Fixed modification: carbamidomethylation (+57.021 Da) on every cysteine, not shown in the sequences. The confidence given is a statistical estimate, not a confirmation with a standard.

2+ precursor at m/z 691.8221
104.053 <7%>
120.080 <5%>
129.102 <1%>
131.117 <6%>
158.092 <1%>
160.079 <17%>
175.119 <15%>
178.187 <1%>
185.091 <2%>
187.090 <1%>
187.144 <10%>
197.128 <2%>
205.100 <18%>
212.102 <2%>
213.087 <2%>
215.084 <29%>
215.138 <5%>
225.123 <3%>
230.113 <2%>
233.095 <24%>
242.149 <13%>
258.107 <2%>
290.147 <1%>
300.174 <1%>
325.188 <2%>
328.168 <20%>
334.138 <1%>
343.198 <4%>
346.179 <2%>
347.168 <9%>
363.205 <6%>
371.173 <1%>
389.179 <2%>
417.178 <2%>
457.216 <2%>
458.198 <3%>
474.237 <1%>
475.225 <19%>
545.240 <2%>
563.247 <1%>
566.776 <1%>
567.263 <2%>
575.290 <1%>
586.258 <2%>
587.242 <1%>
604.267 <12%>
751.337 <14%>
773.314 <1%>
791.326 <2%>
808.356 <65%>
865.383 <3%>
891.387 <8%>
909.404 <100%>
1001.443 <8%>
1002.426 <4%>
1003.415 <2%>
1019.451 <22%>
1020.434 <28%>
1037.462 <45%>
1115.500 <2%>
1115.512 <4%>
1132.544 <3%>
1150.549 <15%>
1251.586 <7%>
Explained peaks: 175.119 -> y1 +R, 290.147 -> y2 +D, 347.168 -> y3 +G, 475.225 -> y4 +Q, 604.267 -> y5 +E, 751.337 -> y6 +F, 808.356 -> y7 +G, 909.404 -> y8 +T, 1037.462 -> y9 +Q, 1150.549 -> y10 +L, 1251.586 -> y11 +T, 233.095 -> b2 +MT, 346.179 -> b3 +L, 474.237 -> b4 +Q, 575.290 -> b5 +T, 158.092 -> y1-NH3, 457.216 -> y4-H2O, 458.198 -> y4-NH3, 586.258 -> y5-H2O, 587.242 -> y5-NH3, 791.326 -> y7-NH3, 1020.434 -> y9-NH3, 1132.544 -> y10-H2O, 566.776 -> y10-H2O++, 567.263 -> y10-NH3++, 215.084 -> b2-H2O, 328.168 -> b3-H2O, 891.387 -> b8-NH3, 1019.451 -> b9-NH3, 205.100 -> a2, 187.144 -> internal-TL-CO, 197.128 -> internal-TL-H2O, 212.102 -> internal-QT-H2O, 215.138 -> internal-TL, 230.113 -> internal-QT, 242.149 -> internal-LQ, 258.107 -> internal-EQ, 325.188 -> internal-TLQ-H2O, 334.138 -> internal-GFE, 343.198 -> internal-TLQ, 104.053 -> imm M, 120.080 -> imm F
ID: MTLQTGFEQGDR - 0.99
Modifications: none
Share of listed intensity explained: 88%
Cleavages seen: 11 of 11
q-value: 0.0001
Precursor neutral mass: 1381.630 Da

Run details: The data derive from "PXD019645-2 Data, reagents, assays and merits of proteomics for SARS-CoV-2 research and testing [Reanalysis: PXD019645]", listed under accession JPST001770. Proteolysis was carried out with trypsin. Mass spectrometer used: Orbitrap Fusion Lumos.